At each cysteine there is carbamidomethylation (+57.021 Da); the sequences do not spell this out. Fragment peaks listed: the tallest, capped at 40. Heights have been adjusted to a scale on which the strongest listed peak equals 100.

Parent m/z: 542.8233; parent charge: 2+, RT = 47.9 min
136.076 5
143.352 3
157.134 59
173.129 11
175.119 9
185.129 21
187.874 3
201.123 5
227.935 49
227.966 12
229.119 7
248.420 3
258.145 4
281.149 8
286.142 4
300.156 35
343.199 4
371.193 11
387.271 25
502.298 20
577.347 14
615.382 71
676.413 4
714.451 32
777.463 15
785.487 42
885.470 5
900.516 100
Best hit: ALDAVLDLVR
Confidence: 99%
Alternative assignments: none found
Modifications: none
Mass error: +3.0 ppm
Explained intensity: 77%
Observed mass: 1083.632 Da
Peak identities: 900.516 y8, 615.382 y5, 157.134 a2, 785.487 y7, 300.156 b3, 714.451 y6, 387.271 y3, 185.129 b2, 502.298 y4, 371.193 b4, 175.119 y1, 229.119 int. LD, 201.123 int. LD-CO, 286.142 int. DAV, 343.199 a4

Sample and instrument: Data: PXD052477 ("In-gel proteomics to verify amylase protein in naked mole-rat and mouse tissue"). The study's record names Mus musculus and Heterocephalus glaber. Recorded for this sample: extract: in-gel tryptic digest. Cleaved with trypsin. Fragmentation: HCD; instrument: Orbitrap Exploris 480.